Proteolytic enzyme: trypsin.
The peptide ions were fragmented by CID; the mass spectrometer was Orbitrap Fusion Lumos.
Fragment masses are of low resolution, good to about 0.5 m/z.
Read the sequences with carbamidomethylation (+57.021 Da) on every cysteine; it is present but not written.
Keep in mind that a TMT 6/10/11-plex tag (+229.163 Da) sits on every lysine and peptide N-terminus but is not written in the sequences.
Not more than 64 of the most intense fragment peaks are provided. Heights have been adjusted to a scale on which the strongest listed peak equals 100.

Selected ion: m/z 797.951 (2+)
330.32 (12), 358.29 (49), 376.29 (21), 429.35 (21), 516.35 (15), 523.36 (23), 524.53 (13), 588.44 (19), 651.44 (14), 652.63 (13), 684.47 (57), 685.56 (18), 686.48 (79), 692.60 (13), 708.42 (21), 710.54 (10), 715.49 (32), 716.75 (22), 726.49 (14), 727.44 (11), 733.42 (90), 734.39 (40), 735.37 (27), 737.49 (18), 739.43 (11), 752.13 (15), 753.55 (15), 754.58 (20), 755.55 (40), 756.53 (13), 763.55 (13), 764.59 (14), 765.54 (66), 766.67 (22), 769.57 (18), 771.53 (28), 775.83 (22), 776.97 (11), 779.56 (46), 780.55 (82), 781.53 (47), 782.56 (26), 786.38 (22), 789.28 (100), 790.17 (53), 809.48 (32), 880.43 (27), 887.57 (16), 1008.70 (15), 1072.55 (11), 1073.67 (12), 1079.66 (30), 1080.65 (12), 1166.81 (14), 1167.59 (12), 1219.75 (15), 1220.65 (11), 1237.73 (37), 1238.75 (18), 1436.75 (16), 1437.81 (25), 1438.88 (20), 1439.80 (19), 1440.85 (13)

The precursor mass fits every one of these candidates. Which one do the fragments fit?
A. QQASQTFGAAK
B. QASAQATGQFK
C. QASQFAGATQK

Candidate B: QASAQATGQFK.

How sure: 0.99
Fragment ions: 789.28 (prec-H2O++), 358.29 (b1), 1237.73 (y10), 715.49 (b5), 809.48 (y5), 1079.66 (y8), 880.43 (y6), 523.36 (y2), 786.38 (b6), 708.42 (y4), 376.29 (y1), 429.35 (b2), 1238.75 (y10 isotope), 887.57 (b7), 1219.75 (b10 or y10-H2O), 516.35 (b3), 1008.70 (y7), 1166.81 (y9), 651.44 (y3), 330.32 (a1), 1080.65 (y8 isotope), 1072.55 (b9)